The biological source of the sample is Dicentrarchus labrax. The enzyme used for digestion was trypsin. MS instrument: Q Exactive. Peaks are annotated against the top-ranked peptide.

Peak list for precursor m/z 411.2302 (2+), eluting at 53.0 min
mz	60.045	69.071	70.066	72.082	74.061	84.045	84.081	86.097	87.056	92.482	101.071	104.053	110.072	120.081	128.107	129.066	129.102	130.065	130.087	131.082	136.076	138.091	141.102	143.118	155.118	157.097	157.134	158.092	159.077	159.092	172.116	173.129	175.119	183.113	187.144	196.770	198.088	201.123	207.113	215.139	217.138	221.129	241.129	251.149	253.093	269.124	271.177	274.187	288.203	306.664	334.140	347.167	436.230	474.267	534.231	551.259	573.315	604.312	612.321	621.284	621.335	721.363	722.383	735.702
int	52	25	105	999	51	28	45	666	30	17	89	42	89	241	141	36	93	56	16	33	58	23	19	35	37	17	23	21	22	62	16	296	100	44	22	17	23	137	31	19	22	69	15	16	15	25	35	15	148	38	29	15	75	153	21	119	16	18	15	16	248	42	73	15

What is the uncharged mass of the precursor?
It comes to 820.446 Da, via (m/z − 1.00728) × 2.

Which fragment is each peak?
72.08,V immonium
74.06,T immonium
84.05,E-H2O immonium
86.10,L/I immonium
120.08,F immonium
158.09,y(1)-NH3
173.13,a(2)
175.12,y(1)
183.11,b(2)-H2O
201.12,b(2)
271.18,y(2)-NH3
288.20,y(2)
334.14,internal FGE
474.27,y(4)
604.31,y(5)-NH3
621.34,y(5)
722.38,y(6)

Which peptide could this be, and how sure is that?
VTFGELR
Confidence in the match: 99%
Other candidates: none

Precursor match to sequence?
m/z calculated: 411.2294. Resulting error: +1.9 ppm.